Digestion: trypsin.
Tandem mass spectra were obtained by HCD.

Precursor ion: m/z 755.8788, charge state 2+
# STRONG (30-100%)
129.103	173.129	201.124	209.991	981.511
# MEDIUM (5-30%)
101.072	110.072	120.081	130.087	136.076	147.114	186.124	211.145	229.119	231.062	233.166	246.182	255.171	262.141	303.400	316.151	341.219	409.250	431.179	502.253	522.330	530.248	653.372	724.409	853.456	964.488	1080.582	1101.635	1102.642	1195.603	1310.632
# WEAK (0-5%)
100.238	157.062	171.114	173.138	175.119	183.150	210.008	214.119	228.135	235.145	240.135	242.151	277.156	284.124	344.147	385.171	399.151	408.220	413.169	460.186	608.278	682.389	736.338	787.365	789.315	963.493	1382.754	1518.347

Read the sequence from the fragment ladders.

The precursor at m/z 755.8788, charge 2+, has a neutral mass of 1509.743 Da.

y ions: C-terminus first, starting mass water plus a proton (19.018):
y1 147.114: +128.096 = K
y2 246.182: +99.068 = V
y3 409.250: +163.068 = Y
y4 522.330: +113.080 = L/I
y5 653.372: +131.042 = M
y6 724.409: +71.037 = A
y7 853.456: +129.047 = E
y8 981.511: +128.055 = Q
y9 1080.582: +99.071 = V
y10 1195.603: +115.021 = D
y11 1310.632: +115.029 = D
MH+ - last y ion: 200.12 = tentatively L/I + S, or T + V, order unknown

b ions: N-terminus first, starting mass one proton (1.007):
b2 201.124: +200.117 = tentatively L/I + S, or T + V, order unknown
b3 316.151: +115.027 = D
b4 431.179: +115.028 = D
b5 530.248: +99.069 = V

Result: (200.117 Da)DDVQEAMLYVK, incomplete where a mass is shown. Each L may be isoleucine.

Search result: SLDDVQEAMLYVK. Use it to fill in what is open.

SL accounts for the 200.117 gap (calc. 200.116).
Total: 1509.738 Da calculated, 1509.743 Da from the precursor.

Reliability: 0.99
Peak annotations:
173.129	a2
201.124	b2
981.511	y8
129.103	y1-H2O
853.456	y7
147.114	y1
136.076	imm Y
431.179	b4
964.488	y8-NH3
1310.632	y11
409.250	y3
724.409	y6
130.087	y1-NH3
246.182	y2
1195.603	y10
316.151	b3
1080.582	y9
522.330	y4
231.062	int DD
502.253	a5
653.372	y5
530.248	b5
101.072	imm Q
229.119	int LD
344.147	int LDD
413.169	b4-H2O
228.135	int VQ
963.493	y8-H2O
277.156	int LY
460.186	int QEAM